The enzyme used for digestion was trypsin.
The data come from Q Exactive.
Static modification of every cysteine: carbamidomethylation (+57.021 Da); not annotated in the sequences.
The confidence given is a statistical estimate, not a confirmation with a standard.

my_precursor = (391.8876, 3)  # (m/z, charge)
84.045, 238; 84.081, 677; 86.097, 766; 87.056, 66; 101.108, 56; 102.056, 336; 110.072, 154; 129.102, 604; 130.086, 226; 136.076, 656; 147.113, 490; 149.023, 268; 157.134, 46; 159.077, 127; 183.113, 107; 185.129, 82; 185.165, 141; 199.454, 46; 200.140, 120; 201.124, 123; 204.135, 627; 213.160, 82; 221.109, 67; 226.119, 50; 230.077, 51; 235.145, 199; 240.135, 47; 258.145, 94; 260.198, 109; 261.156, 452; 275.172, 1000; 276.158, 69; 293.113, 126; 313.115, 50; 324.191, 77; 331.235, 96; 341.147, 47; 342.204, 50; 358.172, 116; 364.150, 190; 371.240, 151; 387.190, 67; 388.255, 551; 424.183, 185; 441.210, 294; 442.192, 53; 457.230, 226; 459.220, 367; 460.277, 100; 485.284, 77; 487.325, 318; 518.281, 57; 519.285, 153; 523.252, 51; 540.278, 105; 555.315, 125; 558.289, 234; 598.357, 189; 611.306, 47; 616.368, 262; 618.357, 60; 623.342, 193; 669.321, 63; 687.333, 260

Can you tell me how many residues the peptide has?
11 residues in total.

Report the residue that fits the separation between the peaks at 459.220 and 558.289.
It works out to 99.069, which fits valine (V) (residue mass 99.068).

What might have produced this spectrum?
KNDTVEVIAGK
Probability: 99%

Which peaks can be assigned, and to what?
275.17 [y3]; 86.10 [imm L/I]; 84.08 [imm K-17]; 204.14 [y2]; 129.10 [y1-18]; 388.26 [y4]; 147.11 [y1]; 459.22 [b4]; 102.06 [imm E]; 487.33 [y5]; 441.21 [b4-18]; 616.37 [y6]; 687.33 [b6]; 84.05 [imm E-18]; 558.29 [b5]; 130.09 [y1-17]; 598.36 [y6-18]; 185.17 [internal VI-28]; 201.12 [internal TV]; 358.17 [b3]; 183.11 [internal TV-18]; 540.28 [b5-18]; 258.15 [y3-17]; 185.13 [internal IA]; 213.16 [internal VI]; 324.19 [internal EVI-18]; 221.11 [b4-18^2]; 87.06 [imm N]; 669.32 [b6-18]; 101.11 [a1]; 442.19 [b4-17]; 230.08 [internal ND]; 226.12 [b2-17]; 342.20 [internal EVI]; 341.15 [b3-17]; 157.13 [internal IA-28]

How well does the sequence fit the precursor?
m/z (calc) = 391.8873; error = +0.7 ppm.